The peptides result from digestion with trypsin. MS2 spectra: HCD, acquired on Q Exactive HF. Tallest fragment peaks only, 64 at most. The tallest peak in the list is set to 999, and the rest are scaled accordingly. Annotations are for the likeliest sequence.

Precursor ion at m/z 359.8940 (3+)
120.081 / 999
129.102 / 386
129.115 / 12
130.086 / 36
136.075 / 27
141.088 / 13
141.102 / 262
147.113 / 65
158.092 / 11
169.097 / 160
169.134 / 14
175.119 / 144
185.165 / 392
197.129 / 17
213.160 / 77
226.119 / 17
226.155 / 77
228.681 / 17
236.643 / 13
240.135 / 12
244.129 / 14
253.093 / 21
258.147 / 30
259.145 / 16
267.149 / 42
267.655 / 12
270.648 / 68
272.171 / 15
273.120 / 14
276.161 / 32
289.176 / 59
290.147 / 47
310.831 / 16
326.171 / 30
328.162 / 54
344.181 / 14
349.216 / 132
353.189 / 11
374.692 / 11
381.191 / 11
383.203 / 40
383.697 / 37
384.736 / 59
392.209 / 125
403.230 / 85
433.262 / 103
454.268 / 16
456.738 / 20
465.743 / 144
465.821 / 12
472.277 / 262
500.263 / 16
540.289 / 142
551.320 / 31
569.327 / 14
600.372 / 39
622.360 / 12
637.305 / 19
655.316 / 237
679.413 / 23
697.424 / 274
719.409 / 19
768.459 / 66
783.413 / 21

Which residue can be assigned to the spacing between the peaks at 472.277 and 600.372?
The peaks are 128.095 apart, matching lysine (K) with residue mass 128.095.

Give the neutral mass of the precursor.
The calculation (m/z − 1.00728) × 3 returns 1076.660 Da.

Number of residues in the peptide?
10 residues in total.

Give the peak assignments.
y1-H2O: 129.102
y1-NH3: 130.086
y1: 147.113
a2: 185.165
b2: 213.160
y4(2+): 236.643
y2-H2O: 258.147
y8(3+): 289.176
int PVE: 326.171
y6(2+): 349.216
y7(2+): 384.736
y8(2+): 433.262
y4-H2O: 454.268
y4: 472.277
int PKPVE: 551.320
y5: 600.372
y6-H2O: 679.413
y6: 697.424
y7: 768.459

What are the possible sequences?
VIPAPKPVEK
P(correct): 99%